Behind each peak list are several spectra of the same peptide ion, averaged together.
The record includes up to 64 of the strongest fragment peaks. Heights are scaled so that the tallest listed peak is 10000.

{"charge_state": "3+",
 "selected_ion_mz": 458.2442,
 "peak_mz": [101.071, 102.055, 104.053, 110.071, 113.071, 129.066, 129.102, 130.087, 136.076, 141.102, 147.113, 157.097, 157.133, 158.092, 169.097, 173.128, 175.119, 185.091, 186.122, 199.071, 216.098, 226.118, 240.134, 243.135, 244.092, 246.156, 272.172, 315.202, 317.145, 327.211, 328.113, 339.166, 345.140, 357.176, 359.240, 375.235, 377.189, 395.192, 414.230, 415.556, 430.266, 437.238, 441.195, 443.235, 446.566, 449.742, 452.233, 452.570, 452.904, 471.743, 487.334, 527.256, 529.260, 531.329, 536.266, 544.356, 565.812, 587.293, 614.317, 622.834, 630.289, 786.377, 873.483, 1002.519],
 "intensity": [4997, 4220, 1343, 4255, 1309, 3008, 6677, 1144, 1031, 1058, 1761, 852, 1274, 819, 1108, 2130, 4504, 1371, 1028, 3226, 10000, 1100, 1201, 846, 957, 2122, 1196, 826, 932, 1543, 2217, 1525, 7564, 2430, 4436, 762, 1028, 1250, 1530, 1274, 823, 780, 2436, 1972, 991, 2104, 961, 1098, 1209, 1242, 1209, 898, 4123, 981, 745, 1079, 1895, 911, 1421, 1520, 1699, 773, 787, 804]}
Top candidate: GANKEEAE(cam)KLAR - possible or GANKEE(cam)AEKLAR - unlikely or GANKEEAEK(cam)LAR - unlikely
Positional isomers that this scan does not fully resolve.
From protein: Glutamine transport ATP-binding protein GlnQ (glnQ, P10346); Protein positions: 107-118; Organism: Escherichia coli
Fragment assignments for the leading candidate:
| m/z | ion |
|---|---|
| 175.119 | y1 |
| 246.156 | y2 |
| 359.240 | y3 |
| 487.334 | y4 |
| 873.483 | y7 |
| 437.238 | y7++ |
| 1002.519 | y8 |
| 565.812 | y9++ |
| 622.834 | y10++ |
| 415.556 | y10+++ |
| 129.066 | b2 |
| 158.092 | y1-NH3 |
| 614.317 | y10-NH3++ |
| 101.071 | a2 |
| 452.570 | p-NH3+++ |
| 102.055 | imm E |
| 452.904 | p-NH3+++ isotope |

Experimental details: Species: Escherichia coli. The fragments were produced by HCD.